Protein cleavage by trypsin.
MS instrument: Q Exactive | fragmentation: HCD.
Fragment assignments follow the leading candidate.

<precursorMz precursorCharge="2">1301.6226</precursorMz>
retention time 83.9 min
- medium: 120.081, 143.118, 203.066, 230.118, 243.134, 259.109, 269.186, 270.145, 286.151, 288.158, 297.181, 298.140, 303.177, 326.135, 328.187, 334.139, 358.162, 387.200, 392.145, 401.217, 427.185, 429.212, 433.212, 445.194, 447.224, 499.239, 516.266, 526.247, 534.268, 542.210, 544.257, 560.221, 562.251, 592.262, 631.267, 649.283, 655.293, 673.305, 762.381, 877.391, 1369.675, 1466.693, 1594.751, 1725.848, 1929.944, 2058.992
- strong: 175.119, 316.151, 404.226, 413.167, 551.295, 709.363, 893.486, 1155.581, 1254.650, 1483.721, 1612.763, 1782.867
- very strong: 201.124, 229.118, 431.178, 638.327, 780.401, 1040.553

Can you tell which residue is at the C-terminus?
Arginine, symbol R.

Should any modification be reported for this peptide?
No, none to report.

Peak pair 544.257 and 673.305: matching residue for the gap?
The spacing comes out at 129.048. That corresponds to glutamate (E), residue mass 129.043.

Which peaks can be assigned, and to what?
175.12 is y1; 303.18 is y2; 404.23 is y3; 551.30 is y4; 638.33 is y5; 709.36 is y6; 780.40 is y7; 893.49 is y8; 1040.55 is y9; 1155.58 is y10; 1254.65 is y11; 1369.68 is y12; 1483.72 is y13; 1612.76 is y14; 1725.85 is y15; 1782.87 is y16; 1929.94 is y17; 2058.99 is y18; 229.12 is b2; 316.15 is b3; 431.18 is b4; 544.26 is b5; 673.31 is b6; 877.39 is b8; 286.15 is y2-NH3; 387.20 is y3-NH3; 534.27 is y4-NH3; 1466.69 is y13-NH3; 1594.75 is y14-H2O; 298.14 is b3-H2O; 413.17 is b4-H2O; 526.25 is b5-H2O; 655.29 is b6-H2O; 201.12 is a2; 288.16 is a3; 516.27 is a5; 203.07 is internal SD; 243.13 is internal IE; 334.14 is internal EFG; 358.16 is internal DIE; 445.19 is internal SDIE; 447.22 is internal IEFG; 120.08 is imm(F)

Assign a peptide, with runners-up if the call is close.
DISDIEFGIENDVDFIAASFTQR, 99%

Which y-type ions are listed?
y1, y2, y3, y4, y5, y6, y7, y8, y9, y10, y11, y12, y13, y14, y15, y16, y17 and y18.

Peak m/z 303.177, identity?
Identity of m/z 303.177: y2 - the last 2 residues (QR), charge 1+.

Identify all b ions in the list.
b2, b3, b4, b5, b6 and b8.